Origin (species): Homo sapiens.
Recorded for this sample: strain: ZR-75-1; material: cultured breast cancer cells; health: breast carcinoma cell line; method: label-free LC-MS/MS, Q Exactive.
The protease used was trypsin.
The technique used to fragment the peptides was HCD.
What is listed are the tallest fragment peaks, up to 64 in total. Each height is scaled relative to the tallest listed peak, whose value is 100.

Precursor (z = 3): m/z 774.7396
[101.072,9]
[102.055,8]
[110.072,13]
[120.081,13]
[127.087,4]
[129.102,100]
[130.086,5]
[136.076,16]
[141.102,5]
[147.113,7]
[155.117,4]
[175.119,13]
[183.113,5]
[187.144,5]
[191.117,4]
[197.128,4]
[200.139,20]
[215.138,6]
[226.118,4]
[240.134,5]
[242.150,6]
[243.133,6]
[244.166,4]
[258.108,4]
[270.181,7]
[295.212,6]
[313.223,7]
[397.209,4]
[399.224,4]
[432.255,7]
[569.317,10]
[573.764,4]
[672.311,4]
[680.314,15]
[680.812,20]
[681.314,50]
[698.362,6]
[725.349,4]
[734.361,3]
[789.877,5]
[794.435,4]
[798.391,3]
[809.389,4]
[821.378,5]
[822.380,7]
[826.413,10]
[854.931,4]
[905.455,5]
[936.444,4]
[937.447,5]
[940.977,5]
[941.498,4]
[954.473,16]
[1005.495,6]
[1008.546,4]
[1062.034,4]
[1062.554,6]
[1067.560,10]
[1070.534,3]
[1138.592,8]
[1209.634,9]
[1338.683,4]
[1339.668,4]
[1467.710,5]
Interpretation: AKLEATLQEEAAIQQEHREK
Estimated confidence: secure
PTMs: none
Elemental formula: C98H164N30O35
Error: -0.2 ppm
Organism: Homo sapiens
Peak annotations:
[101.072,9] imm(Q)
[102.055,8] imm(E)
[110.072,13] imm(H)
[120.081,13] ?
[127.087,4] ?
[129.102,100] y1-H2O+
[130.086,5] y1-NH3+
[136.076,16] ?
[141.102,5] ?
[147.113,7] y1+
[155.117,4] ?
[175.119,13] ?
[183.113,5] b2-NH3+
[187.144,5] ?
[191.117,4] ?
[197.128,4] ?
[200.139,20] b2+
[215.138,6] ?
[226.118,4] ?
[240.134,5] ?
[242.150,6] ?
[243.133,6] ?
[244.166,4] ?
[258.108,4] ?
[270.181,7] ?
[295.212,6] b3-H2O+
[313.223,7] b3+
[397.209,4] ?
[399.224,4] ?
[432.255,7] y3+
[569.317,10] y4+
[573.764,4] ?
[672.311,4] ?
[680.314,15] ?
[680.812,20] ?
[681.314,50] ?
[698.362,6] y5+
[725.349,4] y12-H2O++
[734.361,3] y12++
[789.877,5] y13-NH3++
[794.435,4] ?
[798.391,3] y13++
[809.389,4] y6-NH3+
[821.378,5] ?
[822.380,7] ?
[826.413,10] y6+
[854.931,4] y14++
[905.455,5] y15++
[936.444,4] ?
[937.447,5] y7-NH3+
[940.977,5] y16++
[941.498,4] ?
[954.473,16] y7+
[1005.495,6] y17++
[1008.546,4] ?
[1062.034,4] y18++
[1062.554,6] ?
[1067.560,10] y8+
[1070.534,3] ?
[1138.592,8] y9+
[1209.634,9] y10+
[1338.683,4] y11+
[1339.668,4] ?
[1467.710,5] y12+